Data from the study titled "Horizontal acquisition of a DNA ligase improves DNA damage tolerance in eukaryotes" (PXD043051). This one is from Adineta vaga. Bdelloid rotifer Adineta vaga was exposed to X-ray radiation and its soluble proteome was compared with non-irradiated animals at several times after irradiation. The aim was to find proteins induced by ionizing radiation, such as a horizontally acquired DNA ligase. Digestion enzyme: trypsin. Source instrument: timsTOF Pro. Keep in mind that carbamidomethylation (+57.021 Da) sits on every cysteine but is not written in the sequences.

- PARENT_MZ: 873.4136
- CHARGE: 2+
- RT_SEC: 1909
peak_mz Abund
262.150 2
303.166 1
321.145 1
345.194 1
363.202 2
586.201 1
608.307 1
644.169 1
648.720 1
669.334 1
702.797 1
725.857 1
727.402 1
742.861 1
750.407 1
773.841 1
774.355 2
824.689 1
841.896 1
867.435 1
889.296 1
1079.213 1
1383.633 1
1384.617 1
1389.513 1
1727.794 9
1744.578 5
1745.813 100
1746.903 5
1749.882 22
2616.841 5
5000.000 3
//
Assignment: KAYPNENANFSEFSK, probability 60%
Observed mass: 1744.813 Da
Fragment annotation: b3-H2O 345.194, b3 363.202, y13²⁺ 773.841, y12 1383.633, precursor 1745.813